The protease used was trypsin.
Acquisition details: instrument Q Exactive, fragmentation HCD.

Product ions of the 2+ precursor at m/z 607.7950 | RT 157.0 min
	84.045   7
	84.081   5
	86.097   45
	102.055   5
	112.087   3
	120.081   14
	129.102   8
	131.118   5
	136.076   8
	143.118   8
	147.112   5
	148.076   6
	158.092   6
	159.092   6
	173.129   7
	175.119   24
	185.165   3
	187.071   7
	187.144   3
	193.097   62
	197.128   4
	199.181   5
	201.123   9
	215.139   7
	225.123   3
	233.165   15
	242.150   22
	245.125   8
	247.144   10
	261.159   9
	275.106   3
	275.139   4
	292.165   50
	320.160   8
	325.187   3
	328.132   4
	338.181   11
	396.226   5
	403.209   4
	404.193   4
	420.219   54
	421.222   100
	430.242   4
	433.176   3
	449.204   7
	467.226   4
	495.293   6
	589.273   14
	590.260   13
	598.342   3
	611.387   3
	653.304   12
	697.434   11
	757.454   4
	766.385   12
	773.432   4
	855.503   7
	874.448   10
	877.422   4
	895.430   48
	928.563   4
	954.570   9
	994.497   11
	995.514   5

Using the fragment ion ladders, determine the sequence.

Given a precursor m/z of 607.7950 and a charge of 2+, the neutral mass equals 1213.575 Da.

y series, C-terminal end first, starting from the mass of water plus a proton (19.018):
y1 175.119: +156.101 = R
y2 338.181: +163.062 = Y
y3 467.226: +129.045 = E
y4 653.304: +186.078 = W
y5 766.385: +113.081 = L/I
y6 895.430: +129.045 = E
y7 994.497: +99.067 = V
Remainder from the last y ion to MH+: 220.09 = Y with the terminal +57.02

For the b series, read from the N-terminus and start from a proton (1.007):
b2 320.160: +319.153 = perhaps R + Y (order unknown)
b3 449.204: +129.044 = E

(+57.02)-YVELWEYR is the matched peptide, and its calculated mass is 1213.577 Da. Caveat: nothing in these steps tells L from I.

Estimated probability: 85%
Fragment annotation:
m/z 84.045: immonium E-H2O
m/z 86.097: immonium L/I
m/z 102.055: immonium E
m/z 112.087: immonium R-NH3
m/z 136.076: immonium Y
m/z 158.092: y1-NH3
m/z 159.092: immonium W
m/z 175.119: y1
m/z 193.097: a1
m/z 292.165: a2
m/z 320.160: b2
m/z 338.181: y2
m/z 449.204: b3
m/z 467.226: y3
m/z 653.304: y4
m/z 766.385: y5
m/z 895.430: y6
m/z 994.497: y7